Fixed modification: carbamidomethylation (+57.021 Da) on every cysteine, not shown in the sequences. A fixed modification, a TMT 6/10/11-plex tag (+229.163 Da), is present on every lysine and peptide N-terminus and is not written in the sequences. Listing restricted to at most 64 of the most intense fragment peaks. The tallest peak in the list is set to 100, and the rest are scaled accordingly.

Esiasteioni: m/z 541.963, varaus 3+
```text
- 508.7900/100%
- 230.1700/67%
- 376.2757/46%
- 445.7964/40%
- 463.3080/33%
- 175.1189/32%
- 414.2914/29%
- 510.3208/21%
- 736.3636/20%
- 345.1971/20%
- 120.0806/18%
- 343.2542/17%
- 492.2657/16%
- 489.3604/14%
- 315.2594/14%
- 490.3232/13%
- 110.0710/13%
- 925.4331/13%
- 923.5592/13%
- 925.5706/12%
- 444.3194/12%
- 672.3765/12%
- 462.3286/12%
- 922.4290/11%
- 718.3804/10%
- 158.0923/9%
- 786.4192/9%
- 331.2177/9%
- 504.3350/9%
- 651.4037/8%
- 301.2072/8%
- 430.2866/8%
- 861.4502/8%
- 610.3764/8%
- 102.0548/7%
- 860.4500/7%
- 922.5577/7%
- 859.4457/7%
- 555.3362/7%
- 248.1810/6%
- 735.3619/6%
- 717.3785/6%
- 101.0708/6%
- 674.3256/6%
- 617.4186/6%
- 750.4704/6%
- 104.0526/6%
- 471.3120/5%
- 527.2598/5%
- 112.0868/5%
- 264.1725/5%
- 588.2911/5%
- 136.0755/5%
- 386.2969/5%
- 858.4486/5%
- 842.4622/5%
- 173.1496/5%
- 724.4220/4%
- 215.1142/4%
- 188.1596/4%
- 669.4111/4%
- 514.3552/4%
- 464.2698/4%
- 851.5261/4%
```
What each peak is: 376.28 y1, 463.31 y2, 610.38 y3, 724.42 y4, 301.21 b1, 414.29 b2, 672.38 b4, 786.42 b5, 386.30 a2, 102.05 Imm-E, 120.08 Imm-F, 230.17 tag ion
Candidate: AIEENNNFSK
Assignment confidence: 0.65
Other possibilities: ALEENNNFSK 0.30
The I/L forms fit the peaks equally well.

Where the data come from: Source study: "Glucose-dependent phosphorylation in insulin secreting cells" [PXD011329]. Origin (species): Rattus norvegicus. Sample details: strain: INS-1E; material: cell lysate; medium: Krebs-Ringer bicarbonate HEPES buffer; multiplexed conditions: high glucose 16.7 mM and low glucose 2.5 mM at 5, 30 and 60 min. Protease used: trypsin. The instrument used was LTQ Orbitrap Elite.